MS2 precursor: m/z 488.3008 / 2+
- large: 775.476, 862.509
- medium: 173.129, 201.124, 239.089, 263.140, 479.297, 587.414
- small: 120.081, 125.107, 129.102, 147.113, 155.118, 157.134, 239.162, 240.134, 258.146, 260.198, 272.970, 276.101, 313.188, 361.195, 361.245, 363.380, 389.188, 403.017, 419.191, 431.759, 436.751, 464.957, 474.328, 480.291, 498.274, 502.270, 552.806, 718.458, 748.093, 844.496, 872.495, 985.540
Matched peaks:
m/z 147.113: y1
m/z 260.198: y2
m/z 361.245: y3
m/z 474.328: y4
m/z 587.414: y5
m/z 718.458: y6
m/z 775.476: y7
m/z 862.509: y8
m/z 431.759: y8^2
m/z 201.124: b2
m/z 258.146: b3
m/z 389.188: b4
m/z 502.270: b5
m/z 129.102: y1-H2O
m/z 844.496: y8-H2O
m/z 240.134: b3-H2O
m/z 173.129: a2
m/z 479.297: precursor-H2O^2
m/z 276.101: int SGM
Interpretation: LSGMILTLK, 0.99
Modified residues: none; Formula: C44H82N10O12S; Theoretical neutral mass: 974.5834 Da; Cleavages seen: 8 of 8; From protein: Zinc phosphodiesterase ELAC protein 2 (ELAC2, Q9BQ52); Location: 121-129; Species: Homo sapiens; Measured neutral mass: 974.587 Da; Order taken from the database: none

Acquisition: Origin (species): Homo sapiens. Ion dissociation was performed by HCD.